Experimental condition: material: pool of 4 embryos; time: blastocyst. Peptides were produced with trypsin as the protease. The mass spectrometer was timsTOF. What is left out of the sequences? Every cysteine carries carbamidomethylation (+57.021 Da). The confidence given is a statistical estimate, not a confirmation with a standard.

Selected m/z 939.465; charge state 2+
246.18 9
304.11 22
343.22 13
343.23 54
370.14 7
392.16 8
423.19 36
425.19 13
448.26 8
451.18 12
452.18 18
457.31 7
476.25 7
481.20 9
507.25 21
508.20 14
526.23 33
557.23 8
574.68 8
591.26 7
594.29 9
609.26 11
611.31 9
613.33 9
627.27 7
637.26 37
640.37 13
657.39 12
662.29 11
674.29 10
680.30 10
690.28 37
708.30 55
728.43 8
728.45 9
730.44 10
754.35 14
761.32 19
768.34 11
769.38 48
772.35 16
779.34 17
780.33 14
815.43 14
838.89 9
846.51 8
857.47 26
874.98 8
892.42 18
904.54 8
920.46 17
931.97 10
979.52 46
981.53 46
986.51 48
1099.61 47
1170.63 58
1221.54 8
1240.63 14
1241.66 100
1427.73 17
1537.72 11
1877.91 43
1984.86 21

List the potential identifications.
TSDFWAALEEASNLPVK
ID confidence: 99%

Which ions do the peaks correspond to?
1241.66  y12
1170.63  y11
708.30  b6
343.23  y3
986.51  y9
1099.61  y10
1877.91  precursor
690.28  b6-H2O
637.26  b5
857.47  y8
304.11  b3
761.32  b7-H2O
892.42  b8
1427.73  y13
779.34  b7
640.37  y6-NH3
451.18  b4
657.39  y6
609.26  a5
680.30  a6
246.18  y2
728.43  y7
1221.54  b11